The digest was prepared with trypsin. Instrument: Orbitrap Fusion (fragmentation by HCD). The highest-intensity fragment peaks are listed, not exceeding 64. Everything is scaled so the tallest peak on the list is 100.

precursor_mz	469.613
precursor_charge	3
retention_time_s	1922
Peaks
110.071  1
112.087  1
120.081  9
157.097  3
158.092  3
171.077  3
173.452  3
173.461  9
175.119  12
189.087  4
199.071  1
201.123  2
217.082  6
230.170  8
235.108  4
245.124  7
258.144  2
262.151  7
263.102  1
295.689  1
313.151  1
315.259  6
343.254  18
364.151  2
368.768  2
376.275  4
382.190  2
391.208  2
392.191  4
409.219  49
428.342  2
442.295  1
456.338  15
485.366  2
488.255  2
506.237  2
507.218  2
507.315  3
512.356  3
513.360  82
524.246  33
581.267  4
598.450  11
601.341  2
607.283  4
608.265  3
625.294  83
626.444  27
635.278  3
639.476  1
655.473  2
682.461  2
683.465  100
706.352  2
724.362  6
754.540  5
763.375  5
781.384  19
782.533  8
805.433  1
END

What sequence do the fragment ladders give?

Neutral mass 1405.817 Da (precursor m/z 469.613, 3+).

y fragments, read from the C-terminus, starting with one water and one proton (19.018):
y1 175.119: +156.101 = R
y2 262.151: +87.032 = S
y3 409.219: +147.068 = F
y4 524.246: +115.027 = D
y5 625.294: +101.048 = T
y6 724.362: +99.068 = V
y7 781.384: +57.022 = G
End of the y ladder to MH+: 625.44 = a gap that this step does not resolve

Reading from the N-terminal end, the b series starts at a proton (1.007):
b1 343.254: +342.247 = L/I with the terminal +229.16
b2 456.338: +113.084 = L/I
b3 513.360: +57.022 = G
b4 626.444: +113.084 = L/I
b5 683.465: +57.021 = G
b6 782.533: +99.068 = V

Peptide match (+229.16)-LLGLGVTDFSR; calc. mass 1405.813 Da. The masses do not tell L from I, so that choice is not read from the ladders.

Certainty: near certain
Peaks accounted for:
- 112.087: imm. R-17
- 120.081: imm. F
- 157.097: GV internal
- 158.092: y1-17
- 175.119: y1
- 189.087: TD-28 internal
- 199.071: TD-18 internal
- 201.123: VT internal
- 217.082: TD internal
- 230.170: whole tag
- 235.108: FS internal
- 245.124: y2-17
- 258.144: GVT internal
- 262.151: y2
- 263.102: DF internal
- 313.151: y5^2
- 315.259: a1
- 343.254: b1
- 364.151: TDF internal
- 382.190: y7-18^2
- 391.208: y3-18
- 392.191: y3-17
- 409.219: y3
- 428.342: a2
- 456.338: b2
- 485.366: a3
- 506.237: y4-18
- 507.218: y4-17
- 513.360: b3
- 524.246: y4
- 598.450: a4
- 607.283: y5-18
- 608.265: y5-17
- 625.294: y5
- 626.444: b4
- 655.473: a5
- 683.465: b5
- 706.352: y6-18
- 724.362: y6
- 754.540: a6
- 763.375: y7-18
- 781.384: y7
- 782.533: b6